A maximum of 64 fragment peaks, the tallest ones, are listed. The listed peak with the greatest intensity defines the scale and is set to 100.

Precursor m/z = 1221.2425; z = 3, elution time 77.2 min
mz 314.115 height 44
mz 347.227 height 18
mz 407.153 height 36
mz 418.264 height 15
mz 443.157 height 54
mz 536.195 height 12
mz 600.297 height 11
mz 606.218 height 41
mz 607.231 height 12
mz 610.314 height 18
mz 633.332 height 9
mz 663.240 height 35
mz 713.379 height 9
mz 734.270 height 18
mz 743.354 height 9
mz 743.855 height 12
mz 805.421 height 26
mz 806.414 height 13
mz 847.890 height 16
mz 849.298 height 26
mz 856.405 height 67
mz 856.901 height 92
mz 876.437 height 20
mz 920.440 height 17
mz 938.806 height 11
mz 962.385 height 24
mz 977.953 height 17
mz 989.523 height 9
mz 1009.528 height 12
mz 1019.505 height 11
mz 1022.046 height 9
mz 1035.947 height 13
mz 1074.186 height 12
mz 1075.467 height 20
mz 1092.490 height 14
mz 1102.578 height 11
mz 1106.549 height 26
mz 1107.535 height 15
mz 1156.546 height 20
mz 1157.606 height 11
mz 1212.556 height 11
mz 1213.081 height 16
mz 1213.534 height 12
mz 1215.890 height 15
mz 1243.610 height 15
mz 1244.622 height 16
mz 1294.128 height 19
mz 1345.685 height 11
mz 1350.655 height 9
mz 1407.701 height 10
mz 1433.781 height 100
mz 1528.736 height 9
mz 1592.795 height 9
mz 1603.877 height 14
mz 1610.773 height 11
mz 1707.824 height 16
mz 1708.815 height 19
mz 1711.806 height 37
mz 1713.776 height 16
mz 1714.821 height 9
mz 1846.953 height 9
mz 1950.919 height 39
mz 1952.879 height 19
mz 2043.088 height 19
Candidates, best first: {"C[+39.9949]VAEYGADLIYLKLDGADPEGANHSVDQC[+57.0215]VATVK": "fair"}
Precursor neutral mass: 3660.706 Da
Matched peaks: 314.12 = b3, 347.23 = y3, 407.15 = internal YGAD, 418.26 = y4, 443.16 = b4, 606.22 = b5, 663.24 = b6, 734.27 = b7, 743.35 = y14^2+, 743.86 = y14^2+ isotope, 805.42 = y7, 847.89 = y16-NH3^2+, 849.30 = b8, 856.41 = y16^2+, 856.90 = y16^2+ isotope, 920.44 = y8, 962.39 = b9, 977.95 = y19^2+, 1019.51 = y9, 1075.47 = b10, 1106.55 = y10, 1243.61 = y11, 1244.62 = y11 isotope, 1294.13 = y24^2+, 1350.66 = y25^2+, 1528.74 = y29^2+, 1592.80 = b14, 1707.82 = b15, 1708.82 = b15 isotope, 1711.81 = y16, 1950.92 = b18

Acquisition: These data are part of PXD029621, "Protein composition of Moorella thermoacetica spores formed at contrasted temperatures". Organism: Moorella thermoacetica ATCC 39073. The sample: strain: ATCC 39073; material: spores; treatment: sporulation at 55 °C; medium: meat liver agar; extract: total spore protein extract. The enzyme used for digestion was trypsin. Fragmentation was carried out by HCD, with Exactive Plus as the instrument.